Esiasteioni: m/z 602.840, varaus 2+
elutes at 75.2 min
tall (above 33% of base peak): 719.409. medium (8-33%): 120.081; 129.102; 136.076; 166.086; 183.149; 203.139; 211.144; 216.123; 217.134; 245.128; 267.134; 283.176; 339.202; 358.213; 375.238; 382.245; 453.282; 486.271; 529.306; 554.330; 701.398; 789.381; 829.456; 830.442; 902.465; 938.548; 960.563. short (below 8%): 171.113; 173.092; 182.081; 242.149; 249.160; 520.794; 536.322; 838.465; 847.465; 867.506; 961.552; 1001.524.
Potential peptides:
1. FPLQPGKVATF (confidence 99%)
Modified residues: none | Intensity explained: 76% | Cleavages seen: 7 of 10 | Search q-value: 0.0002 | From protein: Trafficking protein particle complex subunit 9 (TRAPPC9, Q96Q05) | Taxon: Homo sapiens | Observed mass: 1203.665 Da | Residues the ladder does not order: P5-V8
Ions assigned:
| m/z | ion |
|---|---|
| 120.08 | immonium F |
| 166.09 | y1 |
| 171.11 | internal VA |
| 173.09 | internal AT |
| 183.15 | internal PL-CO |
| 211.14 | internal PL |
| 217.13 | a2 |
| 242.15 | internal LQ |
| 245.13 | b2 |
| 267.13 | y2 |
| 283.18 | internal PGK |
| 339.20 | internal PLQ |
| 358.21 | b3 |
| 382.25 | internal PGKV |
| 453.28 | internal PGKVA |
| 486.27 | b4 |
| 520.79 | y10-NH3²⁺ |
| 529.31 | y10²⁺ |
| 554.33 | internal PGKVAT |
| 701.40 | y7-H2O |
| 719.41 | y7 |
| 829.46 | y8-H2O |
| 830.44 | y8-NH3 |
| 847.47 | y8 |
| 867.51 | b8 |
| 938.55 | b9 |

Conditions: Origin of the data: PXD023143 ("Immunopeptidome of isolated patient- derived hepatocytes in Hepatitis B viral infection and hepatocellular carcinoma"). Material from Homo sapiens was analysed. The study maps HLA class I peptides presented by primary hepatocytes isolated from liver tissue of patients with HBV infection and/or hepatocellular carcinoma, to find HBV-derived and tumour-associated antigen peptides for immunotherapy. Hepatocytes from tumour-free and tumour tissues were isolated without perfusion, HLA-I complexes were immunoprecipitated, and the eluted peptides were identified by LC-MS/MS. Sample details: extract: HLA-I bound peptides (immunoprecipitation). No protease was used to prepare these peptides. Fragmentation by HCD; spectra measured on Orbitrap Fusion Lumos.